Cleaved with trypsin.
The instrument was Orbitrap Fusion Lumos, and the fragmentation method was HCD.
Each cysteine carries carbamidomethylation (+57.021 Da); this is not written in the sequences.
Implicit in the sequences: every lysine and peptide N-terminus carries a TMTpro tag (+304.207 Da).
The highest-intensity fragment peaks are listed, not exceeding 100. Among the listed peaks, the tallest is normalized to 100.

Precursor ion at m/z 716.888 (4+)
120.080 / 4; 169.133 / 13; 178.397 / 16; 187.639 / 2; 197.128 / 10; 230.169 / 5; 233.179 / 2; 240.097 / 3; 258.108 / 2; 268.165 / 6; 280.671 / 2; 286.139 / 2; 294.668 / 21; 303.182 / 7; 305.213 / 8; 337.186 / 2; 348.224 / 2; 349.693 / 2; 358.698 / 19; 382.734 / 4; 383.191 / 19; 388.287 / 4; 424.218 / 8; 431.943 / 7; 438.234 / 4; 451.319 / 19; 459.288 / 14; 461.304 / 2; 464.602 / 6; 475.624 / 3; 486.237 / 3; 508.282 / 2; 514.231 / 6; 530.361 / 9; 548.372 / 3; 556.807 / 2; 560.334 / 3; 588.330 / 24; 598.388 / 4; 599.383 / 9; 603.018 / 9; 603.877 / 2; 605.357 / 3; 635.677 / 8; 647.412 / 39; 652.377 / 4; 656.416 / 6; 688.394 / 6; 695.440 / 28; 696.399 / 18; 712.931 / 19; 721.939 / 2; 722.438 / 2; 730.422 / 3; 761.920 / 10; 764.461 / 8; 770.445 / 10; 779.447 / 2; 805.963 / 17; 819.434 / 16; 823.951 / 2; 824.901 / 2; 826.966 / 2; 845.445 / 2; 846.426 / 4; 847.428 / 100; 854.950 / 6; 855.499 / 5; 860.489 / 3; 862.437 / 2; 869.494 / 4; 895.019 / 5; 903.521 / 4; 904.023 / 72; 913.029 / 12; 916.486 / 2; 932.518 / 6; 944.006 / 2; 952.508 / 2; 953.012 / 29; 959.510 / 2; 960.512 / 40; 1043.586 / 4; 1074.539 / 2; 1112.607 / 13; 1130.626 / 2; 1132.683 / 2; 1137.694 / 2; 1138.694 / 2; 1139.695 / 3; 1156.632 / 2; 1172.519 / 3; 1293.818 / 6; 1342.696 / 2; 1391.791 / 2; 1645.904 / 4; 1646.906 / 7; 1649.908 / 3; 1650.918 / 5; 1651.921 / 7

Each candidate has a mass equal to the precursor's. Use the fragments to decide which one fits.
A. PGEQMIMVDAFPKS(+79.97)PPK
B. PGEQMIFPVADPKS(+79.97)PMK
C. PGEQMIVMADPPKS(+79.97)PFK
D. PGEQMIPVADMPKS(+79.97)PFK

Answer: D

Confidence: confident, 99%
Peak annotations:
y1 451.319
y2 598.388
y3 695.440
y3^2 348.224
y4 862.437
y6 1391.791
y6^2 696.399
y6^3 464.602
y7^2 761.920
y7^3 508.282
y8^2 819.434
y9^2 854.950
y11^2 953.012
y11^3 635.677
b2 459.288
b3 588.330
b5 847.428
b6 960.512
b8 1156.632
b10 1342.696
y4-H3PO4 764.461
y4-H3PO4^2 382.734
y6-H3PO4 1293.818
y6-H3PO4^2 647.412
y7-H3PO4^2 712.931
y8-H3PO4^2 770.445
y9-H3PO4^2 805.963
y10-H3PO4^2 855.499
y11-H3PO4^2 904.023
y11-H2O^2 944.006
a3 560.334
a6 932.518
int. PV-CO 169.133
int. PV 197.128
int. EQ-H2O 240.097
int. EQ 258.108
int. PVA 268.165
int. VAD 286.139
int. PVAD 383.191
int. PVADM 514.231
int. PK 530.361
F immonium 120.080
tag ion 305.213